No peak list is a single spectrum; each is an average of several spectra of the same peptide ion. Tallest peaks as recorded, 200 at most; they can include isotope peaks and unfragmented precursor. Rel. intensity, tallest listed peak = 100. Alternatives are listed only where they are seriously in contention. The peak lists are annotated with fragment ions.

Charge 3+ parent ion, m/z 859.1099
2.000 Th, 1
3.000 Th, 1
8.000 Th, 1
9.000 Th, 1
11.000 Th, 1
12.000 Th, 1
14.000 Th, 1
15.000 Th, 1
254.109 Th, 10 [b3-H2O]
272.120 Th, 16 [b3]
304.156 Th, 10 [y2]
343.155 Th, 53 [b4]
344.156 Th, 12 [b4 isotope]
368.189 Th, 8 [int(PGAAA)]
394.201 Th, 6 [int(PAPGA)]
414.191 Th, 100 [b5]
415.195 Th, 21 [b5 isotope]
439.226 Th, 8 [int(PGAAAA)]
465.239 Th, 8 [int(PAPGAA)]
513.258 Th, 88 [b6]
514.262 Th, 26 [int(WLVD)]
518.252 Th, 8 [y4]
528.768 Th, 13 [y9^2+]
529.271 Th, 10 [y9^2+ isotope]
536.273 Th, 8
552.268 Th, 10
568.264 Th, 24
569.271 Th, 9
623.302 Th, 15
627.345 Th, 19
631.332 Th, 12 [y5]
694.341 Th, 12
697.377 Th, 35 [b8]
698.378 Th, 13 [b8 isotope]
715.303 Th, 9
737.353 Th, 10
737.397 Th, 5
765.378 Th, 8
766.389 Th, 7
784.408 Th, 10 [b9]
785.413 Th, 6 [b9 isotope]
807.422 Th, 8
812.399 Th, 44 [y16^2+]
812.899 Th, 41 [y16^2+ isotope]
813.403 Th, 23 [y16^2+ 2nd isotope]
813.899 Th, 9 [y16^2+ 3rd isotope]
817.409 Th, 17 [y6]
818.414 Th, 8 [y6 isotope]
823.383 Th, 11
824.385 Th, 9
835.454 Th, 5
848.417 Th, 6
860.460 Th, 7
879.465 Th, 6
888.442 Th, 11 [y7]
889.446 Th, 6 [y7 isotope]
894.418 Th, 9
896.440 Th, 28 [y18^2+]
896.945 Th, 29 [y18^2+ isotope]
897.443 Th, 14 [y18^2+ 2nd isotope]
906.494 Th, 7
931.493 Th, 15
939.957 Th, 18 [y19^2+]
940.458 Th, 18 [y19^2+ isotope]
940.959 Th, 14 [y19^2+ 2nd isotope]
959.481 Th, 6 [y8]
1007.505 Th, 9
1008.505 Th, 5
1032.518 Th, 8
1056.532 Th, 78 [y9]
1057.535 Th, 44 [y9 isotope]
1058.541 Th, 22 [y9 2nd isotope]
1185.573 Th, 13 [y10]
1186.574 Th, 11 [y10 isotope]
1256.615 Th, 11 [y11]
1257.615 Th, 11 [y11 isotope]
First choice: (ac)-ASAAAVIASPAPGAAAAEPAAWLVDER
Reliability: very strong, 99%
Could also be: none found
Modifications: acetylation on the N-terminus | Molecular formula: C114H179N31O37 | Calculated monoisotopic mass: 2574.3078 Da | Explained intensity: 80% | Order taken from the database: A1-A3, I7-A8, P10-A11, P12-A16, V24-D25, E26-R27

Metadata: Organism: Zea mays. Which fragmentation method? CID.